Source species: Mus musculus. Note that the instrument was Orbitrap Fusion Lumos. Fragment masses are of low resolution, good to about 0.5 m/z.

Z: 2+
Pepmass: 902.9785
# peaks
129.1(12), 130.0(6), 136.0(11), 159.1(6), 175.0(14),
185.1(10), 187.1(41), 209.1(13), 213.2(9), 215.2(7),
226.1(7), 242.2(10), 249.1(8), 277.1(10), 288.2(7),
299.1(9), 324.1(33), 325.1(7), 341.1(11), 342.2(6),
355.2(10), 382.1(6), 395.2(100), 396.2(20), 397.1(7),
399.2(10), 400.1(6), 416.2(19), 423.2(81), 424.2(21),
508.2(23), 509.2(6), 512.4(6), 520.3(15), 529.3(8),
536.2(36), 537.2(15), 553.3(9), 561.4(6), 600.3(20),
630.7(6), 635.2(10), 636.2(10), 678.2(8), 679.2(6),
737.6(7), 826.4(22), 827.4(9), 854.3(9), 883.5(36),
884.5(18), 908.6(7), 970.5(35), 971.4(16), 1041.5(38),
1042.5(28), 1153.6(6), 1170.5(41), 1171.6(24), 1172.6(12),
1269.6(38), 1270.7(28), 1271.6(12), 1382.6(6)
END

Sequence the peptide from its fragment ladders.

The precursor at m/z 902.9785, charge 2+, has a neutral mass of 1803.942 Da.

y ladder, starting at 19.018 for water plus a proton, read from the C-terminus:
y1 175.0: +156.0 = R
y2 288.2: +113.2 = L/I
y3 416.2: +128.0 = K/Q
y4 529.3: +113.1 = L/I
y5 600.3: +71.0 = A
y7 826.4: +226.1 = possibly E + P, or L/I + L/I
y8 883.5: +57.1 = G
y9 970.5: +87.0 = S
y10 1041.5: +71.0 = A
y11 1170.5: +129.0 = E
y12 1269.6: +99.1 = V
y13 1382.6: +113.0 = L/I
Interval from the last y ion to the full peptide (MH+): 422.3 = a gap of unknown composition

b-ion ladder, read starting at the N-terminus, from a single proton (1.007):
b2 209.1: +208.1 = possibly A + H
b3 324.1: +115.0 = D
b4 423.2: +99.1 = V
b5 536.2: +113.0 = L/I
b6 635.2: +99.0 = V

Combined: {208.1}DVLVEASG{226.1}AL(K/Q)LR. These steps give only the mass of each gap. Read L as L or I.

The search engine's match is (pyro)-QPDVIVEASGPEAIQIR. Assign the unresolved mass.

(pyro)-QP weighs 208.085, for the gap of 208.1.
PE weighs 226.095, for the gap of 226.1.
The peptide's calculated mass is 1803.937 Da.

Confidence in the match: high, 99%
Annotation:
175.0 y1
209.1 b2
288.2 y2
324.1 b3
395.2 a4
399.2 y3-17
416.2 y3
423.2 b4
424.2 b4 isotope
508.2 a5
529.3 y4
536.2 b5
537.2 b5 isotope
600.3 y5
635.2 b6
826.4 y7
827.4 y7 isotope
883.5 y8
884.5 y8 isotope
970.5 y9
971.4 y9 isotope
1041.5 y10
1042.5 y10 isotope
1153.6 y11-17
1170.5 y11
1171.6 y11 isotope
1269.6 y12
1270.7 y12 isotope
1382.6 y13